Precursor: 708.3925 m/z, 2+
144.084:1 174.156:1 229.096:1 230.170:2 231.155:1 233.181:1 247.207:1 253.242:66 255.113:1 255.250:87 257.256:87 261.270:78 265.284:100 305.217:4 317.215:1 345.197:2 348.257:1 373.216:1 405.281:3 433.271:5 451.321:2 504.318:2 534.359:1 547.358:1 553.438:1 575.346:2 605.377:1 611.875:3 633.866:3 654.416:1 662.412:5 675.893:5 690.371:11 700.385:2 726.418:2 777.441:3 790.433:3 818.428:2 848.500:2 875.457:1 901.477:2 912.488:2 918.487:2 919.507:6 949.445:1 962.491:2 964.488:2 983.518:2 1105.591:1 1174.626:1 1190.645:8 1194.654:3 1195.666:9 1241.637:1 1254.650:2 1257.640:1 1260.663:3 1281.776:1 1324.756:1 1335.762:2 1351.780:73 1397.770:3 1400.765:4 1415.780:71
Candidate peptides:
1. (+304.21)-QAADQM(+15.99)K(+304.21)	good, 90%
Modified residues: a TMTpro tag on the N-terminus, oxidation on M6 and a TMTpro tag on K7
Precursor error: -2.2 ppm
Intensity explained: 16%
Bond coverage: 6 of 6
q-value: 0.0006
Observed mass: 1414.770 Da
Peak labels: 451.321 = y1, 726.418 = y3, 912.488 = y5, 983.518 = y6, 433.271 = b1, 504.318 = b2, 575.346 = b3, 690.371 = b4, 818.428 = b5, 534.359 = y2-64, 777.441 = y4-64, 901.477 = b6-64, 405.281 = a1, 547.358 = a3, 1415.780 = parent, 305.217 = intact tag

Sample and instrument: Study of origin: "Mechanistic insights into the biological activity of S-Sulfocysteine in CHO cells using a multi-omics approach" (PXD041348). The biological material was derived from Cricetulus griseus. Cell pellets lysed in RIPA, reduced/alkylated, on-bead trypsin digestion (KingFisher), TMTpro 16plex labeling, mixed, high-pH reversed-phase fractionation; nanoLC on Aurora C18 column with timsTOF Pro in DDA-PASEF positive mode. Conditions of this sample: run type: fraction series; strain: CHO-K1 GS; material: cells; extract: tryptic peptides, high pH reversed-phase fraction; fraction: fraction 2. Protein digestion was performed with trypsin. Mass spectrometer: timsTOF Pro.